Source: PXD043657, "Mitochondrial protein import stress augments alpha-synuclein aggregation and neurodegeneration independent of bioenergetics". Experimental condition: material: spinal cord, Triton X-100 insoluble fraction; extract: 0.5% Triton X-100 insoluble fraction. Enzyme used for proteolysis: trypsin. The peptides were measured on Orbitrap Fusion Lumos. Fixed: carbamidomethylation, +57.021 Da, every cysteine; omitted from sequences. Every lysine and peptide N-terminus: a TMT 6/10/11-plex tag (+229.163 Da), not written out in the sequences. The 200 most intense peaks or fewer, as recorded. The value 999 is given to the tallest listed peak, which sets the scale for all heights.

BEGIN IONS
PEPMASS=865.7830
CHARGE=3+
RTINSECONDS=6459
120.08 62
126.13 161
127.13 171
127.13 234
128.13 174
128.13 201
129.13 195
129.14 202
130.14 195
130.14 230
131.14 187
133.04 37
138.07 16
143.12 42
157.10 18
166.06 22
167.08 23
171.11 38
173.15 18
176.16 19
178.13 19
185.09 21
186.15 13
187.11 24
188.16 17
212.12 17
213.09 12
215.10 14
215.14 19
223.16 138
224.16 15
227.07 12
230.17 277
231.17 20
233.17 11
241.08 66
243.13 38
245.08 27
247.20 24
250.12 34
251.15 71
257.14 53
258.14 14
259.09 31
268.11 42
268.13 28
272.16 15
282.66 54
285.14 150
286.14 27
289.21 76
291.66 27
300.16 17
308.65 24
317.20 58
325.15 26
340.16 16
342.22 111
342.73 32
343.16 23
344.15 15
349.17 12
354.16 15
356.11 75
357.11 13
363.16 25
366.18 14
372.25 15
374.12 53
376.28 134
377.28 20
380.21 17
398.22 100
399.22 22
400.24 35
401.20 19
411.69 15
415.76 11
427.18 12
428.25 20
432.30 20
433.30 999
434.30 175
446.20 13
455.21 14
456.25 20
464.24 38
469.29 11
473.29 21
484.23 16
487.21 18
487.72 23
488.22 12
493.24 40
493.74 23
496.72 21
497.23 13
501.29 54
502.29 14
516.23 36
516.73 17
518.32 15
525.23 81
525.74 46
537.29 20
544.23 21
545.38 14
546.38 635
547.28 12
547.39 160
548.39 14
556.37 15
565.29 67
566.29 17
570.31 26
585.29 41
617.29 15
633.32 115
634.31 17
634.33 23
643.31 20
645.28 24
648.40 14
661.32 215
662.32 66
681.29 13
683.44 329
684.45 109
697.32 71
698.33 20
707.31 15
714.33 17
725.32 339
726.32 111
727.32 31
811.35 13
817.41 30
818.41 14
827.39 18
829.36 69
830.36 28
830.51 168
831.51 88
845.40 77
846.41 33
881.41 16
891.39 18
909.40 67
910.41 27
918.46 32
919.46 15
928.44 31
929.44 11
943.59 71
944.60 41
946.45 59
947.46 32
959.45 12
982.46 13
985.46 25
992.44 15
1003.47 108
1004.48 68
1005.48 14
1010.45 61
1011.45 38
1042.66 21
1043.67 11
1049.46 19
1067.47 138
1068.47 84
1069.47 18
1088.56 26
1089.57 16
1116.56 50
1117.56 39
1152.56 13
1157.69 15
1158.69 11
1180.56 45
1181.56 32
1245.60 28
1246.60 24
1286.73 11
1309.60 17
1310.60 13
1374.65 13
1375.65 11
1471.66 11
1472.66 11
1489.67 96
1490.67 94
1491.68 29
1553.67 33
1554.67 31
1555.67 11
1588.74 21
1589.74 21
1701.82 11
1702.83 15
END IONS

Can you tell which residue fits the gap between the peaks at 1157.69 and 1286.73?
The gap equals 129.04 and corresponds to glutamate (E), which has a residue mass of 129.04.

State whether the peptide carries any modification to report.
Yes. Reportable: oxidation on M2.

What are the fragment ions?
120.08 -> F immonium; 126.13 -> tag reporter; 127.13 -> tag reporter; 127.13 -> tag reporter; 128.13 -> tag reporter; 128.13 -> tag reporter; 129.13 -> tag reporter; 129.14 -> tag reporter; 130.14 -> tag reporter; 130.14 -> tag reporter; 131.14 -> tag reporter; 133.04 -> C(cam) immonium; 143.12 -> internal GL-CO; 157.10 -> internal PS-CO; 167.08 -> internal PS-H2O; 171.11 -> internal GL; 185.09 -> internal PS; 187.11 -> internal DV-CO; 215.10 -> internal DV; 215.14 -> internal LE-CO; 223.16 -> internal HI-CO; 224.16 -> internal HI-CO M+1; 227.07 -> internal ED-H2O; 230.17 -> cleaved tag; 231.17 -> cleaved tag M+1; 241.08 -> internal EE-H2O; 243.13 -> internal LE; 245.08 -> internal ED; 251.15 -> internal HI; 257.14 -> internal FH-CO; 258.14 -> internal FH-CO M+1; 259.09 -> internal EE; 268.13 -> internal PST-H2O; 272.16 -> internal TGL; 285.14 -> internal FH; 286.14 -> internal PST; 289.21 -> a1; 300.16 -> internal GLE; 317.20 -> b1; 342.22 -> y4 2+; 342.73 -> y4 2+ M+1; 343.16 -> internal PSTG; 344.15 -> internal EDV; 356.11 -> internal EED-H2O; 357.11 -> internal EED-H2O M+1; 374.12 -> internal EED; 376.28 -> y1; 377.28 -> y1 M+1; 398.22 -> internal LFH; 399.22 -> internal LFH M+1; 400.24 -> b2-CH4SO; 401.20 -> internal TGLE; 415.76 -> y5 2+; 433.30 -> y2; 434.30 -> y2 M+1; 456.25 -> internal PSTGL; 464.24 -> b2; 487.21 -> internal LEED; 501.29 -> b3-CH4SO; 502.29 -> b3-CH4SO M+1; 537.29 -> a3; 546.38 -> y3; 547.28 -> b3-H2O; 547.39 -> y3 M+1; 548.39 -> y3 M+2; 565.29 -> b3; 566.29 -> b3 M+1; 585.29 -> internal PSTGLE; 661.32 -> b4-CH4SO; 662.32 -> b4-CH4SO M+1; 683.44 -> y4; 684.45 -> y4 M+1; 697.32 -> a4; 698.33 -> a4 M+1; 707.31 -> b4-H2O; 725.32 -> b4; 726.32 -> b4 M+1; 727.32 -> b4 M+2; 830.51 -> y5; 831.51 -> y5 M+1; 845.40 -> b6-CH4SO; 846.41 -> b6-CH4SO M+1; 881.41 -> a6; 891.39 -> b6-H2O; 909.40 -> b6; 910.41 -> b6 M+1; 943.59 -> y6; 944.60 -> y6 M+1; 946.45 -> b7-CH4SO; 947.46 -> b7-CH4SO M+1; 982.46 -> a7; 992.44 -> b7-H2O; 1003.47 -> b8-CH4SO; 1004.48 -> b8-CH4SO M+1; 1005.48 -> b8-CH4SO M+2; 1010.45 -> b7; 1011.45 -> b7 M+1; 1042.66 -> y7; 1043.67 -> y7 M+1; 1049.46 -> b8-H2O; 1067.47 -> b8; 1068.47 -> b8 M+1; 1069.47 -> b8 M+2; 1116.56 -> b9-CH4SO; 1117.56 -> b9-CH4SO M+1; 1152.56 -> a9; 1157.69 -> y8; 1158.69 -> y8 M+1; 1180.56 -> b9; 1181.56 -> b9 M+1; 1245.60 -> b10-CH4SO; 1246.60 -> b10-CH4SO M+1; 1286.73 -> y9; 1309.60 -> b10; 1310.60 -> b10 M+1; 1374.65 -> b11-CH4SO; 1375.65 -> b11-CH4SO M+1; 1489.67 -> b12-CH4SO; 1490.67 -> b12-CH4SO M+1; 1491.68 -> b12-CH4SO M+2; 1553.67 -> b12; 1554.67 -> b12 M+1; 1555.67 -> b12 M+2; 1588.74 -> b13-CH4SO; 1589.74 -> b13-CH4SO M+1; 1701.82 -> b14-CH4SO; 1702.83 -> b14-CH4SO M+1

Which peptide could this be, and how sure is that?
SM(ox)TCPSTGLEEDVLFHIGK - firm, 99%

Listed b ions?
b1, b2, b3, b4, b6, b7, b8, b9, b10 and b12.

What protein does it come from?
2-oxoglutarate dehydrogenase complex component E1 (Ogdh, Q60597), residues 601 to 619.

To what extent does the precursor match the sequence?
The m/z calculates to 865.7781, so the error is +5.6 ppm.

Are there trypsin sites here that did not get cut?
No missed cleavages.